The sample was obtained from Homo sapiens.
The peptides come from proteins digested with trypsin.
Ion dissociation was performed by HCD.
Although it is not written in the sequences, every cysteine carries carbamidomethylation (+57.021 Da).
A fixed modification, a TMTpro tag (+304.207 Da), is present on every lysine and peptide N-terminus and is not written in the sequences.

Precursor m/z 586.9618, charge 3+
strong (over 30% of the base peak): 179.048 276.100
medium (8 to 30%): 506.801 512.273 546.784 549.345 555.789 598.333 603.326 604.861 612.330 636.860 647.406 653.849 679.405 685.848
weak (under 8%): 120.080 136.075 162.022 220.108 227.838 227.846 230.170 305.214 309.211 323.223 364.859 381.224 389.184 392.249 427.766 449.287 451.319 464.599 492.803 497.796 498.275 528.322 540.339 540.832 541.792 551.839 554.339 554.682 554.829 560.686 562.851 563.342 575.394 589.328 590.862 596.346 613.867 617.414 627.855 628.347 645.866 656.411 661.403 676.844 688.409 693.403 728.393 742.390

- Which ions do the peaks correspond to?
  179.048 y1 +C, 276.100 y2 +P, 389.184 y3 +L, 617.414 b2 +RR, 309.211 b2^2+, 512.273 b6^2+, 555.789 b7^2+ +S, 612.330 b8^2+ +L, 685.848 b9^2+ +M(+15.99), 742.390 b10^2+ +L, 392.249 b4-98^2+, 427.766 b5-98^2+, 506.801 b7-98^2+, 546.784 b7-18^2+, 563.342 b8-98^2+, 603.326 b8-18^2+, 636.860 b9-98^2+, 676.844 b9-18^2+, 693.403 b10-98^2+, 305.214 intact tag

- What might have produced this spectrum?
  RRPS(+79.97)AASLM(+15.99)LPC 0.99

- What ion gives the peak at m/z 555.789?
  Ion: b7^2+. m/z: 555.789. Corresponds to the first 7 residues (RRPSAAS), charge 2+.

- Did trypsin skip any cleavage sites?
  1 altogether: after R1.